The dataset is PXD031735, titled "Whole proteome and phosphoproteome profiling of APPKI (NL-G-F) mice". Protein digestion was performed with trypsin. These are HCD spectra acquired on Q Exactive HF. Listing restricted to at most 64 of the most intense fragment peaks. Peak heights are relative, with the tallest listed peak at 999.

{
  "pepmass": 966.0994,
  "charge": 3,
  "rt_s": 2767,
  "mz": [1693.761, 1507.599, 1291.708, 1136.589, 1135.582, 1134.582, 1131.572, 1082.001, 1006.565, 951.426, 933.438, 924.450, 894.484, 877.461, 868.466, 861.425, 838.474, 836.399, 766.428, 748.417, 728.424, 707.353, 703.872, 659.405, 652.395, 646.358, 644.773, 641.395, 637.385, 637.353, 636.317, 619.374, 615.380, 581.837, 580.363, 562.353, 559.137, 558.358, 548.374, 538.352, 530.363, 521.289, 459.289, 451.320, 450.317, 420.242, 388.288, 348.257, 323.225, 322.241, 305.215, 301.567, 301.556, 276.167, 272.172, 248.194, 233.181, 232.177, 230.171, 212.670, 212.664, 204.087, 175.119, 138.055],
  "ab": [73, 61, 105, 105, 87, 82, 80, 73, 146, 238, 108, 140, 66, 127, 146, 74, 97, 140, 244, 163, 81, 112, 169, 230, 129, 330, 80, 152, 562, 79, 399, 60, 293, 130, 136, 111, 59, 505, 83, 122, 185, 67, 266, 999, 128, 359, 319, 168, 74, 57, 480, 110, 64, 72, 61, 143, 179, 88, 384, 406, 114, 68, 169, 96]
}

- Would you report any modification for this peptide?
  Yes. Modification entry: a TMTpro tag on the N-terminus, phosphorylation on S8 and a TMTpro tag on K20.

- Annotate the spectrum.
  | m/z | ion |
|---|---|
| 451.320 | y1 +K[TMTpro] |
| 538.352 | y2 +S |
| 652.395 | y3 +N |
| 838.474 | y4 +W |
| 1006.565 | y6 +PA |
| 581.837 | y7++ +R |
| 1291.708 | y8 +E |
| 646.358 | y8++ |
| 703.872 | y9++ +D |
| 861.425 | y12++ +EAD |
| 420.242 | b1 +[TMTpro]-D |
| 521.289 | b2 +T |
| 636.317 | b3 +D |
| 707.353 | b4 +A |
| 836.399 | b5 +E |
| 951.426 | b6 +D |
| 637.353 | y8-H2O++ |
| 924.450 | y14-H3PO4++ |
| 1082.001 | y17-H3PO4++ |
| 1507.599 | b12-H3PO4 |
| 933.438 | parent-H3PO4+++ |
| 305.215 | whole tag |

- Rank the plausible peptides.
  [TMTpro]-DTDAEDGS[Phospho]EADDERPAWNSK[TMTpro] [0.99]

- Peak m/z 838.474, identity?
  Peak at m/z 838.474, assigned y4: the last 4 residues (WNSK), charge 1+.

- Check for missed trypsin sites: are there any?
  It has none.

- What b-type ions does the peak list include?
  b1, b2, b3, b4, b5 and b6.